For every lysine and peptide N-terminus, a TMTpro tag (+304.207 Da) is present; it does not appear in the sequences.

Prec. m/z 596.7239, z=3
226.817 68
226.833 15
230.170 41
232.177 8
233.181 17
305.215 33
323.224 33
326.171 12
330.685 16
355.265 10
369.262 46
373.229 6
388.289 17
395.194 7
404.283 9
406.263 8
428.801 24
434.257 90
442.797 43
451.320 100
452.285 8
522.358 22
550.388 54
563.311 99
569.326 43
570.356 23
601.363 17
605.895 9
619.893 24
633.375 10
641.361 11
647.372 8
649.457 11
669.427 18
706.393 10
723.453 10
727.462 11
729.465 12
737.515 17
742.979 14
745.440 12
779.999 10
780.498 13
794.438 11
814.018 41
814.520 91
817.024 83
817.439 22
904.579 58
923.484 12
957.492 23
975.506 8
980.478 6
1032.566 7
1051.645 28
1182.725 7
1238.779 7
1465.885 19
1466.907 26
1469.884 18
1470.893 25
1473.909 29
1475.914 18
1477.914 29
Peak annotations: 451.320 y1; 550.388 y2; 649.457 y3; 904.579 y6; 1051.645 y7; 737.515 b1; 369.262 b1++; 442.797 b2++; 570.356 b5++; 1238.779 b6; 619.893 b6++; 669.427 b7++; 305.215 cleaved tag
What it could be:
* KFPGTVVK 98%
Mass error: +0.4 ppm
Bond coverage: 5 of 7
Protein match: Cis/trans isomerase (cti, Q6MMH8)
Protein positions: 304-311
Species: Bdellovibrio bacteriovorus
Observed mass: 1787.150 Da
Order taken from the database: P3-T5

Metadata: The sample was prepared from Bdellovibrio bacteriovorus HD100. Experimental condition: strain: HD100 and K-12 MG1655; material: cell pellet; genotype: wild type; medium: Ca/HEPES buffer. Proteins were proteolysed with trypsin. Spectra from Orbitrap Fusion Lumos.